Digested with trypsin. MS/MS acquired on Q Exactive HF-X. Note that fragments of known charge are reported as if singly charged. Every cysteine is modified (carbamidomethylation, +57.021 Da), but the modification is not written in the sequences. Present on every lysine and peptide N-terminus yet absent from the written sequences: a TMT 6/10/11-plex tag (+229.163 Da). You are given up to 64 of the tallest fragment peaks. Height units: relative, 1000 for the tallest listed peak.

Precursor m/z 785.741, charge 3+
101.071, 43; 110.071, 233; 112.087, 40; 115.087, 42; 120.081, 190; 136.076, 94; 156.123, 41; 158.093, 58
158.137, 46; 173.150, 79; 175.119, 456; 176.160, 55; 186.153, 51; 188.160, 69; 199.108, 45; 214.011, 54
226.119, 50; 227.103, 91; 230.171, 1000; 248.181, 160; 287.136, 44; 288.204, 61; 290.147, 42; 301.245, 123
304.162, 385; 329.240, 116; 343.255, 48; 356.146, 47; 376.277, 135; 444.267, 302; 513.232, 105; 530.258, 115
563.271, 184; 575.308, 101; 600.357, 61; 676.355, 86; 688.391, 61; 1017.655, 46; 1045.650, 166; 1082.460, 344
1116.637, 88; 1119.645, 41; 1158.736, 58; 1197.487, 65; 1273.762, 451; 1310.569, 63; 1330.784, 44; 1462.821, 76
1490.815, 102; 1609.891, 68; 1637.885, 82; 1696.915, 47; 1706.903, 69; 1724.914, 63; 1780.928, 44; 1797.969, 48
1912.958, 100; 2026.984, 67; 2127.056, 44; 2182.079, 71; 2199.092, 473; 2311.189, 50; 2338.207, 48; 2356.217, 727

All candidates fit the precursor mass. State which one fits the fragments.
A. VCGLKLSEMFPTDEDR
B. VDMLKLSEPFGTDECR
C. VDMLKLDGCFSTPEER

C fits best.

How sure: firm
Labelled peaks:
m/z 112.087: imm(R-NH3)
m/z 120.081: imm(F)
m/z 158.093: y1-NH3
m/z 175.119: y1
m/z 199.108: internal TP
m/z 227.103: internal PE
m/z 230.171: whole tag
m/z 287.136: y2-NH3
m/z 301.245: a1
m/z 304.162: y2
m/z 329.240: b1
m/z 356.146: internal PEE
m/z 444.267: b2
m/z 530.258: y4
m/z 575.308: b3
m/z 688.391: b4
m/z 1017.655: a5
m/z 1045.650: b5
m/z 1082.460: y9
m/z 1158.736: b6
m/z 1197.487: y10
m/z 1273.762: b7
m/z 1310.569: y11
m/z 1330.784: b8
m/z 1462.821: a9
m/z 1490.815: b9
m/z 1609.891: a10
m/z 1637.885: b10
m/z 1696.915: a11
m/z 1706.903: b11-H2O
m/z 1724.914: b11
m/z 1780.928: y13
m/z 2026.984: y15